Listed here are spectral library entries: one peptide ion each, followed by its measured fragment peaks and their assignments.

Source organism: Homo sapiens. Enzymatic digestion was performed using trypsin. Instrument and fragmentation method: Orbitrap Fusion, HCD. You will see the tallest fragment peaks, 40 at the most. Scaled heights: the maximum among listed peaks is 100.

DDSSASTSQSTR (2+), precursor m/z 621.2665
141.9320	10	?
145.2506	10	?
147.5919	10	?
152.5035	10	?
173.4525	26	?
185.0553	14	?
203.9270	13	?
213.6415	11	?
229.1959	14	?
231.0618	14	b2
371.9323	12	?
407.5954	13	?
557.2698	42	?
578.2797	14	?
679.3384	31	y6
766.3702	100	y7
827.2838	13	?
837.3967	53	?
924.4398	31	y9
Estimated probability: 0.99

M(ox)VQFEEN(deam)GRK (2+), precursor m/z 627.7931
129.1018	17	y1-H2O
136.0757	20	?
142.0324	19	?
147.1114	19	y1
155.1171	27	?
173.4292	42	?
177.6255	14	?
219.1165	100	a2
247.1110	26	b2
254.1514	34	?
311.1689	19	b3-CH4SO
360.2361	50	y3
370.2422	23	?
375.1678	29	b3
475.2628	27	y4
496.2354	34	y8-NH3 2+
514.2624	57	?
604.3117	39	y5
721.0848	20	?
733.3478	34	y6
846.3787	24	?
880.4117	76	y7
990.4683	23	y8-H2O
991.4541	47	y8-NH3
1008.4730	69	y8
Estimated probability: 0.99